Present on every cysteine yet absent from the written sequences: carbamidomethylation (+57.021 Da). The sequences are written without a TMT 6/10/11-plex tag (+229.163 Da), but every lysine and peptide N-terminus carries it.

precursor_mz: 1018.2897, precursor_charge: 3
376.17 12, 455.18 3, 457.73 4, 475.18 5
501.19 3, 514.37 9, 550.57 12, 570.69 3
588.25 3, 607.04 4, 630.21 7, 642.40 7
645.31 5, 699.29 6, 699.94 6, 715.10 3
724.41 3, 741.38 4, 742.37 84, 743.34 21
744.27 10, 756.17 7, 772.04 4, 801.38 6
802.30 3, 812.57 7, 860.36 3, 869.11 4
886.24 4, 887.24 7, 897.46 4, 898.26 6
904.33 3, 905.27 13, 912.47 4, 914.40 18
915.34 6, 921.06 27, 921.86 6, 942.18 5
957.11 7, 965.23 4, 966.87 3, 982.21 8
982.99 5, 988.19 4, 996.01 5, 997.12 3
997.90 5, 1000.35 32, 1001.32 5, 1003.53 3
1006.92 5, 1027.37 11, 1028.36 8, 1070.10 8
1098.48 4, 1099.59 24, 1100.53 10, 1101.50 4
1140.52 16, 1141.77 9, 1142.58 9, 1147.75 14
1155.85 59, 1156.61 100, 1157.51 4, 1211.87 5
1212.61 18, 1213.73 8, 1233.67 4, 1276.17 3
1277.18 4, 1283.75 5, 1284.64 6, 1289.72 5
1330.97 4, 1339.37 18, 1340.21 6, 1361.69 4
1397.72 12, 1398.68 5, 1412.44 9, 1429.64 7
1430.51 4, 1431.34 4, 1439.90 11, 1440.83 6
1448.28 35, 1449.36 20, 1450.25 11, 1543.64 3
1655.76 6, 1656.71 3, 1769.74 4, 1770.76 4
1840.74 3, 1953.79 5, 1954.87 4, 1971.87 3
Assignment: TGLENGILLCELLNAIKPGLVK (99%)
Modifications: only the fixed ones
Molecular formula: C130[13C]12H245N30[15N]3O37S
Theoretical neutral mass: 3051.8338 Da
Precursor mass error: +4.4 ppm
Intensity explained: 53%
Backbone bonds with an ion: 17 of 21
Source protein: LIM and calponin homology domains-containing protein 1 (LIMCH1, Q9UPQ0)
Location: 46-67
Organism: Homo sapiens
Precursor neutral mass: 3051.847 Da
Peaks accounted for: 376.17 -> y1+, 475.18 -> y2+, 588.25 -> y3+, 645.31 -> y4+, 742.37 -> y5+, 1099.59 -> y6+, 550.57 -> y6++, 1283.75 -> y8+, 1397.72 -> y9+, 699.29 -> y9++, 812.57 -> y11++, 957.11 -> y13++, 1070.10 -> y15++, 1361.69 -> y21++, 501.19 -> b3+, 630.21 -> b4+, 801.38 -> b6+, 914.40 -> b7+, 1027.37 -> b8+, 514.37 -> b8++, 1140.52 -> b9+, 1429.64 -> b11+, 1655.76 -> b13+, 1769.74 -> b14+, 921.06 -> b15++, 1156.61 -> b17++, 1289.72 -> b20++, 1339.37 -> b21++, 724.41 -> y5-H2O+, 1212.61 -> y7+ or y18++, 743.34 -> y5+ isotope, 802.30 -> b6+ isotope, 915.34 -> b7+ isotope, 1028.36 -> b8+ isotope, 1100.53 -> y6+ isotope, 1398.68 -> y9+ isotope, 1430.51 -> b11+ isotope, 1656.71 -> b13+ isotope, 1770.76 -> b14+ isotope

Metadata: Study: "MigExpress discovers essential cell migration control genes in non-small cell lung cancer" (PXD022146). In terms of species, the sample is from Homo sapiens. The digest was prepared with trypsin. Instrument: Orbitrap Fusion Lumos, CID. Fragment masses are of low resolution, good to about 0.5 m/z.